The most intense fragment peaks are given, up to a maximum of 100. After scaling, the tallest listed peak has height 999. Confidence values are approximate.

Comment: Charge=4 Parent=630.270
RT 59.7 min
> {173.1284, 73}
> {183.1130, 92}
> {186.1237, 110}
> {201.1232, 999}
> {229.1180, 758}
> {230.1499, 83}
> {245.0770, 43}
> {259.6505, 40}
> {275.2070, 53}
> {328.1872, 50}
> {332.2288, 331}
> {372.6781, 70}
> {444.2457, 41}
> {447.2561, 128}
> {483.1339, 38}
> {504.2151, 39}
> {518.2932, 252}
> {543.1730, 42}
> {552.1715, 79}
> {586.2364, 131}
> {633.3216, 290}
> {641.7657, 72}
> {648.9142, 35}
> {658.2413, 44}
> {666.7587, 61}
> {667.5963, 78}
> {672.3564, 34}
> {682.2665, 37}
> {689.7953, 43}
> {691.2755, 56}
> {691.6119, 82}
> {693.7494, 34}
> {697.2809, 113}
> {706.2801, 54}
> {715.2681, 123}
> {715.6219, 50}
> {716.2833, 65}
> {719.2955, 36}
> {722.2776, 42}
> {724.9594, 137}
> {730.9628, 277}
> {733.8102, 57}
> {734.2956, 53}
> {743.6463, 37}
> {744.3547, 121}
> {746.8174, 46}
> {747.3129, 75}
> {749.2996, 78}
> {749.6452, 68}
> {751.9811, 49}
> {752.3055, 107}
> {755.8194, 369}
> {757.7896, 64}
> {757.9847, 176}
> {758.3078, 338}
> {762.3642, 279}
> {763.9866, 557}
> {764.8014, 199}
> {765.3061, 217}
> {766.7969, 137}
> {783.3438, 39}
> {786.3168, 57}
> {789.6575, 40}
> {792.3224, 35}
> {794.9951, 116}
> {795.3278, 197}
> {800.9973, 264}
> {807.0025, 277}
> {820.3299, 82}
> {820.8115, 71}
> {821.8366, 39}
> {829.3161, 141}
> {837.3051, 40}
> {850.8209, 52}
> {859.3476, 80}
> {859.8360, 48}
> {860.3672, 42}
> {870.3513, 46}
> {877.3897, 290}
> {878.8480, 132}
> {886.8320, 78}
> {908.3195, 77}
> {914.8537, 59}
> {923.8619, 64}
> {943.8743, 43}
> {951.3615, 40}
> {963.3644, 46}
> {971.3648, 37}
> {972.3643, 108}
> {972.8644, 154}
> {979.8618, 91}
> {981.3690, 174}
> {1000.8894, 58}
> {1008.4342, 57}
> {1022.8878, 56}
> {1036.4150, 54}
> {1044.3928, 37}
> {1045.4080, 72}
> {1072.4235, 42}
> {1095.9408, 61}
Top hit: VEVTKDEGQAEATNMDEDADGKK + a calcium ion in place of two protons (+37.947 Da) (site open) 90%
Precursor neutral mass: 2517.051 Da
Interpreted peaks: a2 at 201.1232; b2 at 229.1180; y21 3+ at 763.9866; b14 2+ at 755.8194; y3 at 332.2288; y8 at 877.3897; y6 at 633.3216; y7 at 762.3642; y20 3+ at 730.9628; y22 3+ at 807.0025; y5 at 518.2932; y18 2+ at 981.3690; y18-NH3 2+ at 972.8644; y14 2+ at 766.7969; b16 2+ at 878.8480; y4 at 447.2561; y7-H2O at 744.3547; y19 3+ at 697.2809; internal GK at 186.1237; y18-H2O 2+ at 972.3643; internal TK at 230.1499; b14-NH3 2+ at 747.3129; y7-H2O 2+ at 372.6781; y14-H2O 2+ at 757.7896; y17 2+ at 923.8619; y20 2+ at 1095.9408; y17-H2O 2+ at 914.8537; b18 2+ at 1000.8894; y9 at 1008.4342; b19 2+ at 1036.4150; y2 at 275.2070; y16-NH3 2+ at 850.8209; b3 at 328.1872; b14-H2O 2+ at 746.8174; b13-H2O 2+ at 689.7953; internal DE at 245.0770; y13-H2O 2+ at 722.2776; y8-NH3 at 860.3672; internal VTKD at 444.2457; y5 2+ at 259.6505; b6 at 672.3564

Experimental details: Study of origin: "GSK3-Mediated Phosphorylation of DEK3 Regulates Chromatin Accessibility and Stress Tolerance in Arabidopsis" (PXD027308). Biological source: Arabidopsis thaliana. Sample conditions: material: seedling nuclei; time: 10 days old; treatment: GFP immunoprecipitation; extract: anti-GFP pull-down of cross-linked nuclear extract. Enzyme: trypsin. The fragmentation method was HCD, and the measurements were made on Q Exactive.